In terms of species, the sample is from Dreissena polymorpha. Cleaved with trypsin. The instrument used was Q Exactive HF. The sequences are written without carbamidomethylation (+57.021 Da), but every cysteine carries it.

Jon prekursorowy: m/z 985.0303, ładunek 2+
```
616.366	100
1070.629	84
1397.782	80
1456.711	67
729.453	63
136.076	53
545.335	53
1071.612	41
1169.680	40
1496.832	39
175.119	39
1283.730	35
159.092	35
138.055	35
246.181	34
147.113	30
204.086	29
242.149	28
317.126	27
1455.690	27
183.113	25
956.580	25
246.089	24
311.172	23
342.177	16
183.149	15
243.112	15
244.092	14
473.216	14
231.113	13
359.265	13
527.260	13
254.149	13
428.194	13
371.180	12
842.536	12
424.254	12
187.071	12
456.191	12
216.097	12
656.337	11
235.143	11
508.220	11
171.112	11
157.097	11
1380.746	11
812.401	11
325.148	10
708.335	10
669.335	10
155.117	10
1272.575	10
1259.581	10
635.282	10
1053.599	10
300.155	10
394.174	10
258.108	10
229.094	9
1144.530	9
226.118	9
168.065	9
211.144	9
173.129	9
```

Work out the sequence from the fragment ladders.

The neutral mass of the precursor (m/z 985.0303, 2+) is 1968.046 Da.

From a start of water plus a proton (19.018), the y ions read from the C-terminal end:
y1 147.113: +128.095 = K
y2 246.181: +99.068 = V
y3 359.265: +113.084 = L/I
y(n) 545.335: +186.070 = a gap that fits W, or A + D, or E + G (order open)
y(n) 616.366: +71.031 = A
y(n) 729.453: +113.087 = L/I
y(n) 842.536: +113.083 = L/I
y(n) 956.580: +114.044 = N
y(n) 1070.629: +114.049 = N
y(n) 1169.680: +99.051 = V
y(n) 1283.730: +114.050 = N
y(n) 1397.782: +114.052 = N
y(n) 1496.832: +99.050 = V
MH+ exceeds the last y ion by 472.22, corresponding to a gap (residues unknown)

In the b series, reading runs from the N-terminus and begins at a proton (1.007):
b(n) 157.097: +156.090 = a gap that fits R, or G + V (order open)
b(n) 473.216: +316.119 = a gap that fits C(+57.02) + R (order open)

The steps fix {156.090}{316.119}VNNVNNLLA{186.070}LVK, where a mass stands for residues that they leave open. Mass does not tell L from I, so L stands for either.

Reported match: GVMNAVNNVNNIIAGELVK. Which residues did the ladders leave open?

GV weighs 156.090, for the gap of 156.090.
MNA weighs 316.121, for the gap of 316.119.
GE weighs 186.064, for the gap of 186.070.
The whole peptide comes to 1968.046 Da, against 1968.046 measured.

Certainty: confident
Peak assignments:
y1	147.113
b2	157.097
internal-AV	171.112
internal-GE	187.071
internal-NN	229.094
internal-IAG	242.149
internal-MN	246.089
y2	246.181
internal-AGE	258.108
internal-GEL	300.155
internal-MNA	317.126
internal-NNI	342.177
y3	359.265
b5-NH3	456.191
b5	473.216
y5	545.335
y6	616.366
y7	729.453
y8	842.536
y9	956.580
y10-NH3	1053.599
y10	1070.629
y11	1169.680
y12	1283.730
y13-NH3	1380.746
y13	1397.782
y14	1496.832